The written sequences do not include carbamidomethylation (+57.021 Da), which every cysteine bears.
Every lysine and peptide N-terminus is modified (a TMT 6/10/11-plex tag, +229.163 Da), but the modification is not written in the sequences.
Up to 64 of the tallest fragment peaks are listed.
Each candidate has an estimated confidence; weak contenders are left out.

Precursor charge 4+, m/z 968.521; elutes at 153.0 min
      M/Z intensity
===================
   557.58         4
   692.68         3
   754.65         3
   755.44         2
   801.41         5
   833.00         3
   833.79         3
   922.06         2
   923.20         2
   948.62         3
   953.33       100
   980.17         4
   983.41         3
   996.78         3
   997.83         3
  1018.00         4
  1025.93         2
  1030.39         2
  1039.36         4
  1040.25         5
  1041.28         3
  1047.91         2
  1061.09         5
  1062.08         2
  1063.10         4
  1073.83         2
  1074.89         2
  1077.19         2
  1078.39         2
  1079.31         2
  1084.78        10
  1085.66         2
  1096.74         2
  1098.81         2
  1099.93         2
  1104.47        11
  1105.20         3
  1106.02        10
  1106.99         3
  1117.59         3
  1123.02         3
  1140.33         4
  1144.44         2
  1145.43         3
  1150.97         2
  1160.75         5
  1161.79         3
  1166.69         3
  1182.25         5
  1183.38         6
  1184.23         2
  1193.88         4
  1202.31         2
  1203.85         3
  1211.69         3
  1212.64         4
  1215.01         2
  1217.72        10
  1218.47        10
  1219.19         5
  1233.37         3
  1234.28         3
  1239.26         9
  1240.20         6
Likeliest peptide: VIDEANSSKM(ox)DLESQIESLKEELGFLSR
Match probability: 99%
Mods: oxidation on M10 | Theoretical neutral mass: 3870.0541 Da | Matched intensity: 6% | Protein match: Phakinin (BFSP2, Q28177) | Neutral mass: 3870.055 Da | Order not fixed by the main ion series: V1-D3, E4-D11, L12-R28
Assigned peaks:
y17++ 1104.47
y25+++ 1106.02

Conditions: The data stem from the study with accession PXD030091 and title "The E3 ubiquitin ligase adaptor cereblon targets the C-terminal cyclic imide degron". Species in the dataset: Homo sapiens and Bos taurus. The study maps C-terminal cyclic imide post-translational modifications in proteins and tests whether the E3 ligase adaptor cereblon recognises them as degrons. Proteomes of tissues (red blood cells, bovine lens) and human cell lines were profiled by TMT-labelled quantitative proteomics to see how cereblon regulates these modifications globally. The sample: material: eye lens; extract: tryptic peptides, high-pH reversed-phase fraction; fraction: 4. The protease here was trypsin. How were the spectra acquired? On Orbitrap Fusion Lumos, using CID. Expect fragment mass errors of up to 0.5 m/z.